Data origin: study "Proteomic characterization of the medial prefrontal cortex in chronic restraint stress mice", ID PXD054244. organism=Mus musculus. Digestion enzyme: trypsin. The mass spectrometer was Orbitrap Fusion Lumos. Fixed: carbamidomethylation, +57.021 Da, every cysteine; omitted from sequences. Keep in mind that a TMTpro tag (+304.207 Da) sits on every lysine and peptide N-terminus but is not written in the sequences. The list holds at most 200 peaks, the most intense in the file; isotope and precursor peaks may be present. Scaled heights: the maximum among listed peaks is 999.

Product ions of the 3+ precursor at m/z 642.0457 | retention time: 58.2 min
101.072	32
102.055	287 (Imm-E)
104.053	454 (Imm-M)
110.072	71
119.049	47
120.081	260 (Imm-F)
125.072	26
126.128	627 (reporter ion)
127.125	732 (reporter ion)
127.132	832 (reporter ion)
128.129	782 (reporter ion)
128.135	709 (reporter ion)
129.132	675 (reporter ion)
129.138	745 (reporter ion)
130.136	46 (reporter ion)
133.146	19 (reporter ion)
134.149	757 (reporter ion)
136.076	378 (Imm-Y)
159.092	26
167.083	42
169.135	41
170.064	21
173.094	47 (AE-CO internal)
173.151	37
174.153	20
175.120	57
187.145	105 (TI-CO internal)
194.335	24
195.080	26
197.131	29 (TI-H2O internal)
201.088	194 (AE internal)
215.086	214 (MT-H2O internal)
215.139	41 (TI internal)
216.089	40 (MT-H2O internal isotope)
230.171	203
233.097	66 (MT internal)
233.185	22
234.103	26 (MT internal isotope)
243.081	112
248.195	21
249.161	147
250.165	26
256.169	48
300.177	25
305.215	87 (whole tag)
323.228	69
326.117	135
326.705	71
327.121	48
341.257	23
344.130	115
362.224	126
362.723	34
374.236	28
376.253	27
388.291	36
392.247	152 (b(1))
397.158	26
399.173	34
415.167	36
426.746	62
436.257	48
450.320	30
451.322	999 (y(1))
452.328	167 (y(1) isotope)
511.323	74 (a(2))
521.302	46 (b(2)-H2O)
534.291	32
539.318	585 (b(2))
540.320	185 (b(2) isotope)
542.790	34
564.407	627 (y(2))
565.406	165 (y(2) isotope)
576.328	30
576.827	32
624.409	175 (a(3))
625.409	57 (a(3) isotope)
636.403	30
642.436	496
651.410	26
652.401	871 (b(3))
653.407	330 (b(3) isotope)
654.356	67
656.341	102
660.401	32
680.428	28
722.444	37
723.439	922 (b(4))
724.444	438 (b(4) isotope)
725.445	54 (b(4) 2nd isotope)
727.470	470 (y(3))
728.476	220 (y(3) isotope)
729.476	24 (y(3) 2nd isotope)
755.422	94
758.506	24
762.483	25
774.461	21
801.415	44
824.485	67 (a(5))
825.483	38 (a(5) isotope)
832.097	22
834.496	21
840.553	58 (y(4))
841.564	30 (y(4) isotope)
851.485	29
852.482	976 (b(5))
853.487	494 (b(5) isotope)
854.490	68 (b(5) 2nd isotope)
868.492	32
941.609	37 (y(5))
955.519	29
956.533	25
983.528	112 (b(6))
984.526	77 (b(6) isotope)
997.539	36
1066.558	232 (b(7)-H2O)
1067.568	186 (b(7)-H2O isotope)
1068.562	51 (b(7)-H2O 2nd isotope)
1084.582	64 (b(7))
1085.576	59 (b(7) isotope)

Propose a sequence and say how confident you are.
SFIAEMTIYIK (confidence 0.99)

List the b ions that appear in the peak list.
b1, b2, b3, b4, b5, b6 and b7.

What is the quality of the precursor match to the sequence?
Calculated m/z 642.0418 implies an error of +6.0 ppm.